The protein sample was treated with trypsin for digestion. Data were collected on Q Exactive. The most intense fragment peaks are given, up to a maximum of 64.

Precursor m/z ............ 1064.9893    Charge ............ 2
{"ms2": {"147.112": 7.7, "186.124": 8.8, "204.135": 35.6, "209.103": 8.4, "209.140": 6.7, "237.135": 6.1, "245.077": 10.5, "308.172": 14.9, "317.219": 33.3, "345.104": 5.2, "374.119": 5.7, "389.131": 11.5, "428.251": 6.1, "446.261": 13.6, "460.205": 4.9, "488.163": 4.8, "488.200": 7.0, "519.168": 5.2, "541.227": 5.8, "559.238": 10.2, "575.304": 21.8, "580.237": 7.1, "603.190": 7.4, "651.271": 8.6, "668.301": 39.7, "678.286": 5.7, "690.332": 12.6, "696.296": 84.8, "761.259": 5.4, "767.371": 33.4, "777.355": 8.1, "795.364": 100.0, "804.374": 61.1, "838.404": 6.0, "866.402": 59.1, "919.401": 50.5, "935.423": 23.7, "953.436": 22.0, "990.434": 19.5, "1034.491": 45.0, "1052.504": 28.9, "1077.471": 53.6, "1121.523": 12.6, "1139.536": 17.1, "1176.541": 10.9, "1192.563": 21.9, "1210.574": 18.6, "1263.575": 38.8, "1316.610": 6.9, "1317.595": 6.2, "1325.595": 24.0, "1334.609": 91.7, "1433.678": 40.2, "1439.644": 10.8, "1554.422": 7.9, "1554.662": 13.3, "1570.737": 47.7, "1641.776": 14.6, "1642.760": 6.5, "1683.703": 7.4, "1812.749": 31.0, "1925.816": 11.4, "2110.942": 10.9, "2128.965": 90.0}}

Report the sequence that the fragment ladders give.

Precursor m/z 1064.9893, charge 2+, neutral mass 2127.964 Da.

For the y series, read from the C-terminus and start from water plus a proton (19.018):
y1 147.112: +128.094 = K
y2 204.135: +57.023 = G
y3 317.219: +113.084 = L/I
y4 446.261: +129.042 = E
y5 575.304: +129.043 = E
y6 690.332: +115.028 = D
y7 804.374: +114.042 = N
y8 919.401: +115.027 = perhaps D
y9 990.434: +71.033 = A
y10 1077.471: +87.037 = S
y11 1176.541: +99.070 = V
y12 1263.575: +87.034 = S
y13 1334.609: +71.034 = A
y14 1433.678: +99.069 = V
y15 1570.737: +137.059 = H
y16 1641.776: +71.039 = A
From the final y ion to the whole peptide (MH+): 487.20 = unidentified residues

b ions read from the N-terminal end; the starting point is a proton (1.007):
b 389.131: +388.124 = unidentified residues
b 488.200: +99.069 = V
b 559.238: +71.038 = A
b 696.296: +137.058 = H
b 795.364: +99.068 = V
b 866.402: +71.038 = A
b 953.436: +87.034 = S
b 1052.504: +99.068 = V
b 1139.536: +87.032 = S
b 1210.574: +71.038 = A
b 1325.595: +115.021 = perhaps D
b 1439.644: +114.049 = N
b 1554.662: +115.018 = D
b 1683.703: +129.041 = E
b 1812.749: +129.046 = E
Spacing between the final b ion and MH+ minus water: 298.21 = unidentified residues

What the steps support is (388.124 Da)VAHVASVSA(115.021 Da)NDEELGK; they leave the rest open. Any L could be I.

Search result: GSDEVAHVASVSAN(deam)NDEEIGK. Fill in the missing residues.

Gap 388.124 -> GSDE (388.123)
Gap 115.021 -> N(deam) (115.027)
The whole peptide comes to 2127.956 Da, against 2127.964 measured.

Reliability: very high, 98%
Fragment annotation: 147.112 [y1]; 186.124 [y2-18]; 204.135 [y2]; 209.103 [int(AH)]; 209.140 [int(HV-28)]; 237.135 [int(HV)]; 245.077 [int(DE)]; 308.172 [int(VAH)]; 317.219 [y3]; 345.104 [int(N(deam)ND)]; 374.119 [int(DEE)]; 389.131 [b4]; 428.251 [y4-18]; 446.261 [y4]; 460.205 [a5]; 488.163 [int(NDEE)]; 488.200 [b5]; 541.227 [b6-18]; 559.238 [b6]; 575.304 [y5]; 668.301 [a7]; 678.286 [b7-18]; 690.332 [y6]; 696.296 [b7]; 767.371 [a8]; 777.355 [b8-18]; 795.364 [b8]; 804.374 [y7]; 838.404 [a9]; 866.402 [b9]; 919.401 [y8]; 935.423 [b10-18]; 953.436 [b10]; 990.434 [y9]; 1034.491 [b11-18]; 1052.504 [b11]; 1077.471 [y10]; 1121.523 [b12-18]; 1139.536 [b12]; 1176.541 [y11]; 1192.563 [b13-18]; 1210.574 [b13]; 1263.575 [y12]; 1316.610 [y13-18]; 1325.595 [b14]; 1334.609 [y13]; 1433.678 [y14]; 1439.644 [b15]; 1554.662 [b16]; 1570.737 [y15]; 1641.776 [y16]; 1683.703 [b17]; 1812.749 [b18]; 2128.965 [precursor]